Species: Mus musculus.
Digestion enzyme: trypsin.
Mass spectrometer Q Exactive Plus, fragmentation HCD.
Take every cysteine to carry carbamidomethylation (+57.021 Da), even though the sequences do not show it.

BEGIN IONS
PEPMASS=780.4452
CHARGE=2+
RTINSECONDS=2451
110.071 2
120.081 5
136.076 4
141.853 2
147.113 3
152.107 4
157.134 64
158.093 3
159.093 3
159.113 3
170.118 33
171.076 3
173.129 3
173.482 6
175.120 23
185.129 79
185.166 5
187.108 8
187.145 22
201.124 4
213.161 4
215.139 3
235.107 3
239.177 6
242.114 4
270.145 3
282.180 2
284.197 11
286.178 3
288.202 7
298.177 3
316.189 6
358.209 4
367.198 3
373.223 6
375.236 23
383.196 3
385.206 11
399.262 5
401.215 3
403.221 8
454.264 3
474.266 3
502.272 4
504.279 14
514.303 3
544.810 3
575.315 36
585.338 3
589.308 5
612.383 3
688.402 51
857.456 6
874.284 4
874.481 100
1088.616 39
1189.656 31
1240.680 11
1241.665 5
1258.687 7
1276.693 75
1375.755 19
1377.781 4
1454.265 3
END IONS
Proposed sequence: ALVSTK(hib)WLAESIR
Reliability: fairly confident
Mods: hydroxyisobutyrylation on K6; Error: +2.5 ppm; Intensity explained: 80%; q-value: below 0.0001; Source protein: Thiosulfate sulfurtransferase (Tst, P52196); Species: Mus musculus; Stretches of unproven order: A1-L2
Explained peaks: 157.134 -> a2, 158.093 -> y1-17, 159.093 -> imm(W), 159.113 -> internal VS-28, 173.129 -> internal SI-28, 175.120 -> y1, 185.129 -> b2, 185.166 -> internal LV-28, 187.108 -> internal VS, 201.124 -> internal SI, 213.161 -> internal LV, 284.197 -> b3, 288.202 -> y2, 298.177 -> internal TK(hib)-18, 316.189 -> internal TK(hib), 358.209 -> y3-17, 375.236 -> y3, 385.206 -> internal STK(hib)-18, 403.221 -> internal STK(hib), 454.264 -> b5-18, 504.279 -> y4, 514.303 -> internal K(hib)WL, 544.810 -> y8(2+), 575.315 -> y5, 585.338 -> internal K(hib)WLA, 688.402 -> y6, 857.456 -> y7-17, 874.481 -> y7, 1088.616 -> y8, 1189.656 -> y9, 1258.687 -> y10-18, 1276.693 -> y10, 1375.755 -> y11